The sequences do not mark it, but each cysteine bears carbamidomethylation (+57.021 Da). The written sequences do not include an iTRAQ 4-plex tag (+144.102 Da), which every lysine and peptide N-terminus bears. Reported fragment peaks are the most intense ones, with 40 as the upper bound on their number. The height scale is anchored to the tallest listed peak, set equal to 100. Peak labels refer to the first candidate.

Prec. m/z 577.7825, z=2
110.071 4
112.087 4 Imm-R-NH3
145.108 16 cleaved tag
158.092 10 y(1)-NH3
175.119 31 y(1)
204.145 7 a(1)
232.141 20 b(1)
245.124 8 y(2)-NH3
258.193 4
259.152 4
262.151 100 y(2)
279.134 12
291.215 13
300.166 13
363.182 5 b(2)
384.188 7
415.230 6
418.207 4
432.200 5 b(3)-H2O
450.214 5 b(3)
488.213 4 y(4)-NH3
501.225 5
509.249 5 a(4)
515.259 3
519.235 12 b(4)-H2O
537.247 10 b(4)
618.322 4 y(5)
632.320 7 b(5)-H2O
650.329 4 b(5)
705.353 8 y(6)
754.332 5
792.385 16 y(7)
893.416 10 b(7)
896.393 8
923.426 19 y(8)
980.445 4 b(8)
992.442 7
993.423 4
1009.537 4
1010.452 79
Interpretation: SMSSLQDSR (0.99)
Theoretical neutral mass: 1153.5519 Da; Precursor mass error: -1.3 ppm; Intensity explained: 63%; Backbone bonds with an ion: 7 of 8; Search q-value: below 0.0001; Observed mass: 1153.550 Da

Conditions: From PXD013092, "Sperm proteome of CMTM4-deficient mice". The specimen is from Mus musculus. Conditions of this sample: material: sperm; itraq mix: Cmtm4 knockout and wild type. The protease here was trypsin. Instrument of acquisition: Q Exactive.